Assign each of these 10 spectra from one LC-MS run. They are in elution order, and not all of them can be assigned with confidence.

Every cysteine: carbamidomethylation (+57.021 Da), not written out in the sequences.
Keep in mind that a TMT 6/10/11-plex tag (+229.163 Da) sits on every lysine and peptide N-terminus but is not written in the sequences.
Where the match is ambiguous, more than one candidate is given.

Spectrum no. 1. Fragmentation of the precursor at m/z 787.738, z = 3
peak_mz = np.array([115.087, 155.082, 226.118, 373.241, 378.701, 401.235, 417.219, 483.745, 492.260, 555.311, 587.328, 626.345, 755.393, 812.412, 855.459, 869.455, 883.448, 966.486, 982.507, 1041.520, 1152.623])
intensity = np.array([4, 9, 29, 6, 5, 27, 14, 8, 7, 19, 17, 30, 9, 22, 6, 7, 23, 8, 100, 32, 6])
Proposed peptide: unidentified
Neutral mass: 2360.192 Da

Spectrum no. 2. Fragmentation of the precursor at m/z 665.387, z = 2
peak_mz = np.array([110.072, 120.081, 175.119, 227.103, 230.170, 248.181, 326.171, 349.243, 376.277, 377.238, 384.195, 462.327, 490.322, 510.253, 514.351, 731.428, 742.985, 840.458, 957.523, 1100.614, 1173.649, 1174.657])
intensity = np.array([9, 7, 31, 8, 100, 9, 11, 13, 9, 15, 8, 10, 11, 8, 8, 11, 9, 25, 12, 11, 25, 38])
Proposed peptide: FIGPSPEVVR
P(correct): 75%
Close rivals: FIGPTPDVVR, 10%
Neutral mass: 1328.759 Da
Matched peaks under the best match:
- y1, 175.119
- y8, 840.458
- b1, 377.238
- b2, 490.322
- b5, 731.428
- b7, 957.523
- a1, 349.243
- a2, 462.327
- int. PEV, 326.171
- int. PSPEV, 510.253
- immonium F, 120.081
- tag ion, 230.170

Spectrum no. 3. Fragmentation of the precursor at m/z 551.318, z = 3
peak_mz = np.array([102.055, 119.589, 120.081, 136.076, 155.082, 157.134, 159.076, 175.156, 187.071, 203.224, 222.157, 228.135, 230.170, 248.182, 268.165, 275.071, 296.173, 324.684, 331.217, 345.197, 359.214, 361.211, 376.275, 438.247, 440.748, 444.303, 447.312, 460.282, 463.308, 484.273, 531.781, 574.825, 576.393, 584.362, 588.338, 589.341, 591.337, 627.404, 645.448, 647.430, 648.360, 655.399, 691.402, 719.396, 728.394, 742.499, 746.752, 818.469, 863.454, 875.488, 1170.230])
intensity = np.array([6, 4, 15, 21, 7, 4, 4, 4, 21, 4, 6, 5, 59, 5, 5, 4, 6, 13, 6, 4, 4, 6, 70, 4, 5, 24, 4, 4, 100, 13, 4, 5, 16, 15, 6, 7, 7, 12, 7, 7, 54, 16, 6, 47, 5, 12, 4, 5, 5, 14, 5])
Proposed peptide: TIM[Oxidation]GAVGEAISK picked at isotope +1
P(correct): 90%
Chemical formula: C66[13C]8H129N15[15N]2O22S; Neutral mass: 1650.932 Da (M+1 peak)
Matched peaks:
- y1, 376.275
- y2, 463.308
- y3, 576.393
- y4, 647.430
- b1, 331.217
- b2, 444.303
- b3, 591.337
- b4, 648.360
- b5, 719.396
- b6, 818.469
- b7, 875.488
- b4-CH4SO, 584.362
- b5-CH4SO, 655.399
- a5, 691.402
- int. GE-CO, 159.076
- int. GE, 187.071
- int. GAV, 228.135
- immonium E, 102.055
- tag ion, 230.170

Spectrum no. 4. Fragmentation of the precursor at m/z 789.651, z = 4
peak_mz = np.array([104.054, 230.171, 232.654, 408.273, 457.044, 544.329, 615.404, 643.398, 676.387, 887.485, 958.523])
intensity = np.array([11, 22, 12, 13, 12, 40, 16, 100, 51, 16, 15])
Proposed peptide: SGLGVPSMSSSIQVSASGSTGEIMGNEK
P(correct): 60%
Neutral mass: 3154.575 Da
Matched peaks:
- y4, 676.387
- b4, 544.329
- b5, 643.398
- b8, 958.523
- a5, 615.404
- immonium M, 104.054
- tag ion, 230.171

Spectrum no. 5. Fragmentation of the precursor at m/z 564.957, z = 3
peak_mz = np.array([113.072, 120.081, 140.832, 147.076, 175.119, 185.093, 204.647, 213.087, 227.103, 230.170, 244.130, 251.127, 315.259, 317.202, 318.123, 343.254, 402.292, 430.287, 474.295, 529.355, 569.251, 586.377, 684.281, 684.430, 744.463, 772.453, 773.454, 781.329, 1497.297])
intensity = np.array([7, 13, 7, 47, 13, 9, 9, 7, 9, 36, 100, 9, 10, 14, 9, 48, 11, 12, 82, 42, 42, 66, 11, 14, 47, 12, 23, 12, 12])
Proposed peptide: LMPILDPDYACR
P(correct): 99%
Chemical formula: C72[13C]4H122N17[15N]O21S2; Neutral mass: 1691.849 Da
Matched peaks:
- y1, 175.119
- y4, 569.251
- y5, 684.281
- y6, 781.329
- b1, 343.254
- b2, 474.295
- b4, 684.430
- y2-NH3, 318.123
- a1, 315.259
- tag ion, 230.170

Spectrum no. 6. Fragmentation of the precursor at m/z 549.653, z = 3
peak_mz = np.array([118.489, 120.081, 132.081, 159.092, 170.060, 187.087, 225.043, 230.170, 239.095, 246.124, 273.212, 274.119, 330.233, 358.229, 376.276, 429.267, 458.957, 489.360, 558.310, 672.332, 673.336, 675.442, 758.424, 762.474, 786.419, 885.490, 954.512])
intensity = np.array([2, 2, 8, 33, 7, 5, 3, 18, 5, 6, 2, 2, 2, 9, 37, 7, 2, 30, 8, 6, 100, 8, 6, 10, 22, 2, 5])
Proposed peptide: QAEDIVSWLK
P(correct): 99%
Chemical formula: C70[13C]8H125N15[15N]2O21; Neutral mass: 1645.937 Da
Matched peaks:
- y1, 376.276
- y2, 489.360
- y3, 675.442
- y4, 762.474
- b1, 358.229
- b2, 429.267
- b3, 558.310
- b4, 673.336
- b5, 786.419
- b6, 885.490
- b7-H2O, 954.512
- a1, 330.233
- a5, 758.424
- int. SW-CO, 246.124
- int. SW, 274.119
- immonium W, 159.092
- tag ion, 230.170

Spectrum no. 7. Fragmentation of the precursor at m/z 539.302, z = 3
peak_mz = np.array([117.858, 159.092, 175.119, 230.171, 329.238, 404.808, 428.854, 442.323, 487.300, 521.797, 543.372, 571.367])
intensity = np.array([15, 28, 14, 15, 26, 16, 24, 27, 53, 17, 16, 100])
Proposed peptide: VLEIGDSWLQAR
P(correct): 90%
Chemical formula: C70[13C]4H119N18[15N]O21; Neutral mass: 1614.884 Da
Matched peaks:
- y1, 175.119
- y4, 487.300
- b1, 329.238
- b2, 442.323
- b3, 571.367
- a3, 543.372
- immonium W, 159.092
- tag ion, 230.171

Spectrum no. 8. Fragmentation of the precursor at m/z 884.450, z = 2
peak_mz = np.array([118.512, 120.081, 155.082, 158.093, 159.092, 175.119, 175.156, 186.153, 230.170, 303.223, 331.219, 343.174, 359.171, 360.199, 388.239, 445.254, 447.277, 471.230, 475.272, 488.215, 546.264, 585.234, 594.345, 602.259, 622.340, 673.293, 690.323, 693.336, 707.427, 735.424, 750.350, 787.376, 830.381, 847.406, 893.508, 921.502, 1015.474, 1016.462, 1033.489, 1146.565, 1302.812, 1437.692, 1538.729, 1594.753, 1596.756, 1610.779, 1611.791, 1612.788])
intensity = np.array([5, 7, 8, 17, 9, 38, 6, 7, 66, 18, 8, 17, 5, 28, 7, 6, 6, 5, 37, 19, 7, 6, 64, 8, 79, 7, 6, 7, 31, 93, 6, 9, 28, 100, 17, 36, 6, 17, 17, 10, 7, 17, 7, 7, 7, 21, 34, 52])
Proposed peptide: TGSFLWPGFGENAR
P(correct): 99%
Chemical formula: C79[13C]4H119N20[15N]O22; Neutral mass: 1766.885 Da
Matched peaks:
- y1, 175.119
- y3, 360.199
- y5, 546.264
- y6, 693.336
- y7, 750.350
- y8, 847.406
- y9, 1033.489
- y10, 1146.565
- y13, 1437.692
- b1, 331.219
- b2, 388.239
- b3, 475.272
- b4, 622.340
- b5, 735.424
- b6, 921.502
- y1-NH3, 158.093
- y3-NH3, 343.174
- y4-H2O, 471.230
- y8-NH3, 830.381
- y9-H2O, 1015.474
- y9-NH3, 1016.462
- a1, 303.223
- a3, 447.277
- a4, 594.345
- a5, 707.427
- a6, 893.508
- int. PG, 155.082
- int. PGFG, 359.171
- int. PGFGE, 488.215
- int. PGFGEN, 602.259
- immonium F, 120.081
- immonium W, 159.092
- tag ion, 230.170

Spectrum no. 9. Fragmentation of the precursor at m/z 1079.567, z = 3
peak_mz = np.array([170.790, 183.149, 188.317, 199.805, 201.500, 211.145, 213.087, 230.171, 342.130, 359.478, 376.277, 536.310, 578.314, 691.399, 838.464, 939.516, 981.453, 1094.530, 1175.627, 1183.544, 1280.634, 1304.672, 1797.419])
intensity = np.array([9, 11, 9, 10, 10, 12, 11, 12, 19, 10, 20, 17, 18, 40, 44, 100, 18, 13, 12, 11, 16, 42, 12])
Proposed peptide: YNALFTPDELQQVALPLLSNEDCK
P(correct): 90%
Chemical formula: C139[13C]8H232N32[15N]2O45S; Neutral mass: 3235.679 Da
Matched peaks:
- y1, 376.277
- y2, 536.310
- y6, 981.453
- y7, 1094.530
- y9, 1304.672
- b3, 578.314
- b4, 691.399
- b5, 838.464
- b6, 939.516
- b9, 1280.634
- int. LP-CO, 183.149
- int. LP, 211.145
- int. PD, 213.087
- int. PDE, 342.130
- tag ion, 230.171

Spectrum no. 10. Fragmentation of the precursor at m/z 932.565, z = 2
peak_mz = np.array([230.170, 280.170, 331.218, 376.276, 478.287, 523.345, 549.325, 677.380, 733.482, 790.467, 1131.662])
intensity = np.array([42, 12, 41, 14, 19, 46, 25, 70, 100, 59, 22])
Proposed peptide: TFAQLILDPIFK
P(correct): 99%
Chemical formula: C85[13C]8H148N16[15N]2O21; Neutral mass: 1863.115 Da
Matched peaks:
- y1, 376.276
- y2, 523.345
- y4, 733.482
- b1, 331.218
- b2, 478.287
- b3, 549.325
- b4, 677.380
- b5, 790.467
- b8, 1131.662
- tag ion, 230.170

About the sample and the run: The biological source of the sample is Danio rerio. Recorded for this sample: material: liver; time: 21 days exposure. Cleavage enzyme: trypsin. Mass spectrometer used: Q Exactive.